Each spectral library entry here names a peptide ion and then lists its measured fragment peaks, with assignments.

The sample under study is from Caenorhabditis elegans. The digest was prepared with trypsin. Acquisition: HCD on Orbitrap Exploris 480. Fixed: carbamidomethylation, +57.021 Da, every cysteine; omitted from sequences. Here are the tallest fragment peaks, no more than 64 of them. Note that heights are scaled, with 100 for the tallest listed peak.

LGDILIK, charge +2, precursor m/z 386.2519
120.080; 9
121.783; 10
129.102; 27 = y1-H2O+
130.085; 12 = y1-NH3+
147.112; 24 = y1+
151.696; 11
159.091; 30
159.452; 12
171.112; 16 = b2+
186.122; 10
199.179; 83 = IL-CO internal
214.117; 14
227.174; 11 = IL internal
245.402; 11
260.197; 35 = y2+
286.138; 39 = b3+
333.190; 69
371.228; 10 = a4+
399.219; 48 = b4+
486.364; 18 = y4+
529.273; 16
546.298; 66
601.388; 12 = y5+
658.413; 100 = y6+
659.405; 57
681.342; 10
How sure: 0.95

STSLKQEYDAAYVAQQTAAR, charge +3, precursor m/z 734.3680
136.075; 97 = immonium Y
161.091; 15 = a2+
172.036; 9
175.118; 13 = y1+
235.142; 11
240.098; 9
246.155; 11 = y2+
256.422; 8
280.580; 10
388.137; 10
418.237; 12 = y4+
471.262; 17
472.266; 24
517.749; 10
526.745; 12 = b9++
535.002; 9
546.297; 24 = y5+
562.261; 24 = b10++
597.780; 18 = b11++
674.346; 46 = y6+
717.341; 12
745.388; 100 = y7+
775.390; 10
844.458; 49 = y8+
938.168; 10
1007.518; 35 = y9+
1078.569; 14 = y10+
1123.533; 13 = b10+
1194.559; 41 = b11+
1234.848; 12
1276.009; 10
How sure: 0.99

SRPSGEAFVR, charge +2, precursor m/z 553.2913
120.080; 12 = immonium F
129.101; 17
147.111; 10
175.118; 51 = y1+
227.112; 51 = b2-NH3+
244.139; 45 = b2+
277.687; 8
431.722; 29 = y8++
492.290; 14 = y4+
544.277; 13 = parent-H2O++
544.789; 10
614.283; 13 = b6+
678.358; 8 = y6+
685.317; 13 = b7+
728.379; 9
785.402; 8
832.400; 16 = b8+
862.439; 100 = y8+
885.824; 8
903.457; 18
915.333; 8
931.461; 16 = b9+
How sure: 0.99

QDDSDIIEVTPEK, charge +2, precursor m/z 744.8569
120.080; 5
127.564; 4
129.102; 13 = y1-H2O+
130.086; 5 = y1-NH3+
136.075; 9
147.112; 18 = y1+
171.148; 5
175.119; 5
181.060; 7
198.087; 8
199.072; 5
199.108; 4 = TP internal
201.123; 5 = VT internal
216.096; 7 = a2+
226.081; 5 = b2-H2O+
227.065; 13 = b2-NH3+
227.102; 14 = PE internal
244.091; 13 = b2+
246.215; 4
258.144; 5 = y2-H2O+
276.155; 6 = y2+
300.082; 4 = DDS-H2O internal
318.092; 4 = DDS internal
330.163; 4 = EVT internal
341.107; 13 = b3-H2O+
342.091; 31 = b3-NH3+
355.195; 6 = y3-H2O+
373.207; 100 = y3+
411.113; 12
428.140; 7 = b4-H2O+
429.122; 9 = b4-NH3+
474.251; 52 = y4+
480.129; 6
498.145; 7
508.132; 6
525.156; 5
526.138; 34
543.165; 12 = b5-H2O+
544.149; 48 = b5-NH3+
561.175; 11 = b5+
573.320; 23 = y5+
629.239; 8
656.247; 10 = b6-H2O+
657.234; 20 = b6-NH3+
684.349; 8 = y6-H2O+
702.363; 57 = y6+
727.342; 7
735.848; 64 = parent-H2O++
736.840; 10
769.336; 6 = b7-H2O+
770.320; 6 = b7-NH3+
815.447; 70 = y7+
828.388; 7
898.376; 10 = b8-H2O+
899.369; 8
928.531; 26 = y8+
1043.557; 13 = y9+
1080.471; 6
1098.479; 6
1099.513; 7
1130.584; 10 = y10+
1245.621; 21 = y11+
1246.597; 9
1360.641; 16 = y12+
How sure: 0.99